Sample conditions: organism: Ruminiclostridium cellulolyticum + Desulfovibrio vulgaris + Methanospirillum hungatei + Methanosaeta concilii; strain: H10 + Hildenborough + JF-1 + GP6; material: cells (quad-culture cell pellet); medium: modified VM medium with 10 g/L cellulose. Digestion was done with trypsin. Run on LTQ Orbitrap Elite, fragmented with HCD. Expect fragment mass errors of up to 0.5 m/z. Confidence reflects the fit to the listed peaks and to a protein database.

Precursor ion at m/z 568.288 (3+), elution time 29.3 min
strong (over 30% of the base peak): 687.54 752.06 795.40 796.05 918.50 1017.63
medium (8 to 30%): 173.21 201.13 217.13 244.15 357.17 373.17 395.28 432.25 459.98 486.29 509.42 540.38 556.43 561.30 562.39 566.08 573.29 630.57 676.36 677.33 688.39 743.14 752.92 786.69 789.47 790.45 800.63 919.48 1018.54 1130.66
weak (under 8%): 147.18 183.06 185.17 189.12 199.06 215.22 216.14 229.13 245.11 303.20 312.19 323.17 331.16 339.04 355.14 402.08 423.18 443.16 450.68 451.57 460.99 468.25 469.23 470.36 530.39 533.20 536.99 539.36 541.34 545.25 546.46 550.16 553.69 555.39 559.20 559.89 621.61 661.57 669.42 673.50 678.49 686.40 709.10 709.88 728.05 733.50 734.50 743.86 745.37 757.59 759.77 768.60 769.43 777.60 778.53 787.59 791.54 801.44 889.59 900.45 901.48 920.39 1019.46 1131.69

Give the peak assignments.
147.18: y1
173.21: a2
201.13: b2
303.20: y2
312.19: b3-H2O
395.28: y6 2+
432.25: y3
459.98: y7 2+
509.42: y8 2+
561.30: y4
566.08: y9 2+
573.29: b5
630.57: y10 2+
676.36: y5
677.33: y5 13C
686.40: b6
687.54: y11 2+
743.14: y12-H2O 2+
752.06: y12 2+
789.47: y6
790.45: y6 13C
795.40: y13 2+
918.50: y7
919.48: y7 13C
1017.63: y8
1018.54: y8 13C
1130.66: y9
1131.69: y9 13C

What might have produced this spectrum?
LSENEIVELDEERK
Confidence in the match: 99%

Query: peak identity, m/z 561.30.
What appears at m/z 561.30 is y4, namely the last 4 residues (EERK), charge 1+.

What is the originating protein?
Band 7 protein (Ccel_1361, B8I1B7, Ruminiclostridium cellulolyticum), residues 248 to 261.

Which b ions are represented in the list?
b2, b5 and b6.

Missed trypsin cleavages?
Yes: after R13 (1 in all).